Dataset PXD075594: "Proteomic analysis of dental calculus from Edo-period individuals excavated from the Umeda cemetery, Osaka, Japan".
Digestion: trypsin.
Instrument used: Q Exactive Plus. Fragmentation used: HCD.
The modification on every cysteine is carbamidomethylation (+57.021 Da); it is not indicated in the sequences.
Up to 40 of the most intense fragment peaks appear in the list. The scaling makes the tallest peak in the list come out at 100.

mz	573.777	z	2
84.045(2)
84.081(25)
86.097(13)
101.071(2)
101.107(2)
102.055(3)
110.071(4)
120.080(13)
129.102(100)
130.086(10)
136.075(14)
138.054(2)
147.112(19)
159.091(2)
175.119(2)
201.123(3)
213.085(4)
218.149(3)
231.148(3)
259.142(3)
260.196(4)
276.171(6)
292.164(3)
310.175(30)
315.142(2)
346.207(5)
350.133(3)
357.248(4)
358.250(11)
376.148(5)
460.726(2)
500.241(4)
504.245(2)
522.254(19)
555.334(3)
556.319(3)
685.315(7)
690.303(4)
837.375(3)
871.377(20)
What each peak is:
  84.081 immonium K-17
  101.107 immonium K
  120.080 immonium F
  129.102 y1-18
  130.086 y1-17
  136.075 immonium Y
  147.112 y1
  213.085 PD internal
  259.142 b2-17
  276.171 b2
  292.164 y2-18
  310.175 y2
  350.133 GQ[Deamidated]Y internal
  376.148 YPD internal
  500.241 y8^2
  504.245 y4-18
  522.254 y4
  685.315 y5
  837.375 b7
  871.377 y7
Proposed peptide: FKGQ[Deamidated]YPDYK (confidence 98%)
Elemental formula: C55H75N11O16; Monoisotopic mass: 1145.5393 Da; Explained intensity: 79%; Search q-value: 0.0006; Residues the ladder does not order: G3-Q4, P6-D7